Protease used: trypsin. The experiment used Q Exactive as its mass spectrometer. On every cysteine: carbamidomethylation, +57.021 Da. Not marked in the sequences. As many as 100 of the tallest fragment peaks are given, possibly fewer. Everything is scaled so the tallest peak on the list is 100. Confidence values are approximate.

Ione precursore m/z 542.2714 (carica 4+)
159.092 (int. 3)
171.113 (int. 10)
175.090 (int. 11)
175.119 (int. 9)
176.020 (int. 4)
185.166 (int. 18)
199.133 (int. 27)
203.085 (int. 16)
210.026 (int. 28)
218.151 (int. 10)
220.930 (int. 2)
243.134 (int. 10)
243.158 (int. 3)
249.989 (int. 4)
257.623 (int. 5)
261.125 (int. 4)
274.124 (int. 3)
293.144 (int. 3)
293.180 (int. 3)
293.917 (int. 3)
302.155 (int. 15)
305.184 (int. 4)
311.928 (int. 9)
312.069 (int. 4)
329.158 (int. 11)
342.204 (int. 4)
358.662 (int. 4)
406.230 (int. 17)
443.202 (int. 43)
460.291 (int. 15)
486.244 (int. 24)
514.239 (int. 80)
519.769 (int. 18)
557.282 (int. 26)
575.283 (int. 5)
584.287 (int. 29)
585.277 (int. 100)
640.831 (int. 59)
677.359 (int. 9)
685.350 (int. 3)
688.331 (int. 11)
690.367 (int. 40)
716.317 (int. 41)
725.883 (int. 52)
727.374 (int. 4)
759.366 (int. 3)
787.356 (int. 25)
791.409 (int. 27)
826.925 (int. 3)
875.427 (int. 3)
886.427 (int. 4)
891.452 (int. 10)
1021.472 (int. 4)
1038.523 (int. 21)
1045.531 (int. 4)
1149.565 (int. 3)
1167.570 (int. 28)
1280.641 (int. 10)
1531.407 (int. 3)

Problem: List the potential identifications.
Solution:
1. RGDNAAMAVIEFVDRDTSAK (99%)

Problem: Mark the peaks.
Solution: b6 = 585.28 | b5 = 514.24 | y11²⁺ = 640.83 | y13²⁺ = 725.88 | b4 = 443.20 | b7 = 716.32 | y12²⁺ = 690.37 | y10²⁺ = 584.29 | y10 = 1167.57 | y14²⁺ = 791.41 | a6 = 557.28 | b8 = 787.36 | a5 = 486.24 | y9 = 1038.52 | y9²⁺ = 519.77 | y4 = 406.23 | internal AM = 203.09 | internal MAV = 302.16 | internal AM-CO = 175.09 | b3 = 329.16 | internal AV = 171.11 | y8 = 891.45 | internal IE = 243.13 | y2 = 218.15 | y11 = 1280.64 | y6 = 677.36 | b5²⁺ = 257.62 | y10-H2O²⁺ = 575.28 | b9 = 886.43 | y3 = 305.18 | internal VIE = 342.20 | b7²⁺ = 358.66 | y10-H2O = 1149.57 | y15²⁺ = 826.93 | b6²⁺ = 293.14 | internal AAM = 274.12

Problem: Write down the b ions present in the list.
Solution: b3, b4, b5, b6, b7, b8 and b9.